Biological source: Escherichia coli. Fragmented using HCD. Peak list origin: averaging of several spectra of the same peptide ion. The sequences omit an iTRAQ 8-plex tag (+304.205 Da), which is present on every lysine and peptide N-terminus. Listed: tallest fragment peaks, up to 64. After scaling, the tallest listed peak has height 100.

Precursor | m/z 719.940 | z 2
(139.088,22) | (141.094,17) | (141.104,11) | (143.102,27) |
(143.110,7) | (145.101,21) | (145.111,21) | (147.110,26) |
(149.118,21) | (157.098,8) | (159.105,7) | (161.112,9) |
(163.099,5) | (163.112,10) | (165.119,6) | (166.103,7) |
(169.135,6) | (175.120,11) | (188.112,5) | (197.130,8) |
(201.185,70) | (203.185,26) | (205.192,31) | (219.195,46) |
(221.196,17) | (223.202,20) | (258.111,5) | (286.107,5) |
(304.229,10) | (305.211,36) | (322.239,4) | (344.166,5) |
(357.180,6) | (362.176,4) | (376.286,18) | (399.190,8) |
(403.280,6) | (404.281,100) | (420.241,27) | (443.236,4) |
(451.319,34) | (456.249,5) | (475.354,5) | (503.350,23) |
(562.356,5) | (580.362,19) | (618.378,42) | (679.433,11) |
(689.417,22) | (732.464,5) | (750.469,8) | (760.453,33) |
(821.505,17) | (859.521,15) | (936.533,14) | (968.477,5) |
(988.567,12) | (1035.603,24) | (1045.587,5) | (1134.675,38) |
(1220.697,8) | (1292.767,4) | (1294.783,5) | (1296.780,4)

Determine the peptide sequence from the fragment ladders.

Taking the precursor at m/z 719.940 with its charge of 2+, we get a neutral mass of 1437.865 Da.

The y ladder begins at 19.018 (water plus a proton) and is read from the C-terminus:
y1 451.319: +432.301 = K(+304.21)
y2 580.362: +129.043 = E
y3 679.433: +99.071 = V
y4 750.469: +71.036 = A
y5 821.505: +71.036 = A
y6 936.533: +115.028 = D
y7 1035.603: +99.070 = V
Gap from the last y ion to MH+: 403.27 = V with the terminal +304.21

b series, N-terminal end first, starting from the mass of a proton (1.007):
b1 404.281: +403.274 = V with the terminal +304.21
b2 503.350: +99.069 = V
b3 618.378: +115.028 = D
b4 689.417: +71.039 = A
b5 760.453: +71.036 = A
b6 859.521: +99.068 = V
b7 988.567: +129.046 = E
Remainder from the last b ion to MH+ minus water: 432.30 = K(+304.21)

VVDAAVEK, calculated mass 1437.865 Da, is the peptide that was matched.

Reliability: 99%
Fragment assignments:
int. DAA: 258.111
intact tag: 305.211
int. VDAA: 357.180
a1: 376.286
b1: 404.281
y1: 451.319
a2: 475.354
b2: 503.350
y2-H2O: 562.356
y2: 580.362
b3: 618.378
y3: 679.433
b4: 689.417
y4-H2O: 732.464
y4: 750.469
b5: 760.453
y5: 821.505
b6: 859.521
y6: 936.533
b7: 988.567
y7: 1035.603